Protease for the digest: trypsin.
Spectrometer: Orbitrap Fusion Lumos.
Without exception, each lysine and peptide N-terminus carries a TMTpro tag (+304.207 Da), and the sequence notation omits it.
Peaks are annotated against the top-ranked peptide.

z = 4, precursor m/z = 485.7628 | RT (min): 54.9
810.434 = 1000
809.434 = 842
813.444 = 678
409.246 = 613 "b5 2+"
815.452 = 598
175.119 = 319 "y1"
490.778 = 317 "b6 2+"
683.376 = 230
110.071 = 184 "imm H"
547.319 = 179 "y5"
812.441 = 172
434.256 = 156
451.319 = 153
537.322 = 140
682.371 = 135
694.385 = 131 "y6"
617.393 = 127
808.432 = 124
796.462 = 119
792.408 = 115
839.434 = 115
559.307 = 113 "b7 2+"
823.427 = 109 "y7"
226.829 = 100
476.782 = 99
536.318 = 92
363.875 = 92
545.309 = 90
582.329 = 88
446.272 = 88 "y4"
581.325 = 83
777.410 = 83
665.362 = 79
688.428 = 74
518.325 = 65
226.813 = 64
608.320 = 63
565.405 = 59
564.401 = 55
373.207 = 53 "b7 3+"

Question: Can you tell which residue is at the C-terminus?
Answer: Arginine, written R.

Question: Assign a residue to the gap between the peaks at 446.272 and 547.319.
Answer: Observed difference: 101.047. Matching residue: threonine (T). Residue mass: 101.048.

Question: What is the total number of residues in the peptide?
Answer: The peptide has 14 residues.

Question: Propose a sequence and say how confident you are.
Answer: RAGLDYHEFTAVTR, probability 99%

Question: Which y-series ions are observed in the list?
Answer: y1, y4, y5, y6 and y7.

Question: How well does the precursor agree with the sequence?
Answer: Theoretical m/z = 485.7632, thus error = -0.8 ppm.